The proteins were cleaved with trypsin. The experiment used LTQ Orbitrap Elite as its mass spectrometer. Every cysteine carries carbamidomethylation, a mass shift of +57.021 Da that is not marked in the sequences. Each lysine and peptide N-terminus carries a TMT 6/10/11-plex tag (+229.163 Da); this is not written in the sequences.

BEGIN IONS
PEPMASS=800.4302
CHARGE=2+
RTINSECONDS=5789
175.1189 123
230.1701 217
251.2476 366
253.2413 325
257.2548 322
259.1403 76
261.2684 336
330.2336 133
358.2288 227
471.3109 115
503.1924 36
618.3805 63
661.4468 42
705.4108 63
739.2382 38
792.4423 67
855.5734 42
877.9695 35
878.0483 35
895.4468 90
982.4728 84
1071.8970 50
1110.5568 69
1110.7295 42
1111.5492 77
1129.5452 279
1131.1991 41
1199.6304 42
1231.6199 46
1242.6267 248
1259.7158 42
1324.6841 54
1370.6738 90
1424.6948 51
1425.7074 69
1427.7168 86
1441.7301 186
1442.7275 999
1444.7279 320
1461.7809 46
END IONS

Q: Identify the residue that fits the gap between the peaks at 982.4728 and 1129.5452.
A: The observed gap, 147.0724, agrees with the residue mass of phenylalanine (F), 147.0684.

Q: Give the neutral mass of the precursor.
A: 1598.846 Da. Working: subtract the proton mass 1.00728 from the m/z, then multiply by 2.

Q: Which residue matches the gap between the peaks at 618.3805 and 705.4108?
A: Observed difference: 87.0303. Matching residue: serine (S). Residue mass: 87.0320.

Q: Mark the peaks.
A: 175.1189 is y_1 +R, 895.4468 is y_9, 982.4728 is y_10 +S, 1129.5452 is y_11 +F, 1242.6267 is y_12 +I, 358.2288 is b_1 +Q, 471.3109 is b_2 +I, 618.3805 is b_3 +F, 705.4108 is b_4 +S, 792.4423 is b_5 +S, 1110.5568 is b_9, 1324.6841 is b_11 +TL, 259.1403 is y_2-NH3, 330.2336 is a_1, 230.1701 is tag ion

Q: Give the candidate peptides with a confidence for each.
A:
* QIFSSSGSSTLTR, 99%

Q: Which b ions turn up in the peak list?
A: b1, b2, b3, b4, b5, b9 and b11.

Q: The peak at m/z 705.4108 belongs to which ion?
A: The ion b_4 gives the peak at m/z 705.4108; it corresponds to the first 4 residues (QIFS), charge 1+.

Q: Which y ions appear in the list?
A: y1, y9, y10, y11 and y12.